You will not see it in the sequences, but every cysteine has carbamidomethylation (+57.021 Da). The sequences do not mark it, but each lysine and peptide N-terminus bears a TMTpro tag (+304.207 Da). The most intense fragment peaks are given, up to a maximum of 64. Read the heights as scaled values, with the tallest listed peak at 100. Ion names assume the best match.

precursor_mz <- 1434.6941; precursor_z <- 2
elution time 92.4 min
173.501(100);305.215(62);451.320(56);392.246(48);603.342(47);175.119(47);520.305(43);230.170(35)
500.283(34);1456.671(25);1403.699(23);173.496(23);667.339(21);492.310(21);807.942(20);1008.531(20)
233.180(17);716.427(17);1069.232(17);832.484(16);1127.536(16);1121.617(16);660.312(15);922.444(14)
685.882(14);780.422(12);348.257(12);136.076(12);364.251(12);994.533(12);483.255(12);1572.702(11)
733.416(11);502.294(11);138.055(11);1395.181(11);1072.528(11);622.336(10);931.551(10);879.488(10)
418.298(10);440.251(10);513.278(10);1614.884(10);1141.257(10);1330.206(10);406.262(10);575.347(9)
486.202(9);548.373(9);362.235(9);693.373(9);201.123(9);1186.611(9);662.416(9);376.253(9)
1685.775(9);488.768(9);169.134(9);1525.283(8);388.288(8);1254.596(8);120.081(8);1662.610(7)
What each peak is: y1 (175.119); y4 (500.283); y5 (660.312); y7 (922.444); y10 (1254.596); b1 (392.246); b2 (520.305); b3 (667.339); b4 (780.422); b6 (1072.528); y4-NH3 (483.255); b2-H2O (502.294); b3-CH4SO (603.342); b4-CH4SO (716.427); b5-CH4SO (879.488); b6-CH4SO (1008.531); b7-CH4SO (1121.617); a1 (364.251); a2 (492.310); CPVE internal (486.202); imm F (120.081); imm Y (136.076); whole tag (305.215)
Candidates:
1. SQM[Oxidation]IYEIIDNSQGFYVCPVER	0.99
Molecular formula: C120[13C]7H195N29[15N]2O40S2
Error: -2.0 ppm
Bonds covered: 10 of 20
Order taken from the database: Y5-E6, I7-S11, Q12-F14, Y15-V16, P18-E20

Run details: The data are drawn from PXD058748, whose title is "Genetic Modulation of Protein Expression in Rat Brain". Origin (species): Rattus norvegicus. Experimental condition: material: whole brain. The proteins had been digested by trypsin. Fragment spectra were generated by HCD and measured on Orbitrap Fusion.